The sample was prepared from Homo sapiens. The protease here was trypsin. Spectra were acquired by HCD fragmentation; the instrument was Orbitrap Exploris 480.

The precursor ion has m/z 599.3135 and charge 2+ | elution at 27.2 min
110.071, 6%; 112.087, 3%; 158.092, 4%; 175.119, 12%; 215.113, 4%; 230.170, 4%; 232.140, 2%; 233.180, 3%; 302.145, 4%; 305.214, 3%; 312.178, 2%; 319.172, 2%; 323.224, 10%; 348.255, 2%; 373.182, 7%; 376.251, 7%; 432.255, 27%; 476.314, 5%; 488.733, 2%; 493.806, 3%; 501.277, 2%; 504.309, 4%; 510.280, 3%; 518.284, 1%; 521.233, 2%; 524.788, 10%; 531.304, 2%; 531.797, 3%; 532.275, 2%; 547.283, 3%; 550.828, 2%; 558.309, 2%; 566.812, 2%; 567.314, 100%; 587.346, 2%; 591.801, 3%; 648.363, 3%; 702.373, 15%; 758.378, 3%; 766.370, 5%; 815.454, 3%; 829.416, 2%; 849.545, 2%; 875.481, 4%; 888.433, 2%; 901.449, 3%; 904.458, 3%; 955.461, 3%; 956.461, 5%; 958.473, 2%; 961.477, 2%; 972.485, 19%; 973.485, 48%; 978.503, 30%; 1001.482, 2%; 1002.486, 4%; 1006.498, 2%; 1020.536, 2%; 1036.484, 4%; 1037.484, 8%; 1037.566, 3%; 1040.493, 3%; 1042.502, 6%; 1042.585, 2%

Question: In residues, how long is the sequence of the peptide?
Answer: Peptide length = 8 residues.

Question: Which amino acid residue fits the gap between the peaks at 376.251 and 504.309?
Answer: The observed gap, 128.058, agrees with the residue mass of glutamine (Q), 128.059.

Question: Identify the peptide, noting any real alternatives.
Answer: (+304.21)-AQM(+15.99)DLSGR, 99%

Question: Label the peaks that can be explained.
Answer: 112.087 = imm R-NH3, 158.092 = y1-NH3, 175.119 = y1, 215.113 = y2-NH3, 232.140 = y2, 302.145 = y3-NH3, 305.214 = whole tag, 319.172 = y3, 348.255 = a1, 376.251 = b1, 432.255 = y4, 476.314 = a2, 504.309 = b2, 547.283 = y5, 567.314 = precursor-CH4SO^2, 587.346 = b3-CH4SO, 702.373 = b4-CH4SO, 758.378 = y7-CH4SO, 766.370 = b4, 815.454 = b5-CH4SO

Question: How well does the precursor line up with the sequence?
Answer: Calc. m/z 599.3145, error -1.6 ppm.

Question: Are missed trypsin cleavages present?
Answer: Count: 0.

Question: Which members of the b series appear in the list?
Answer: b1, b2 and b4.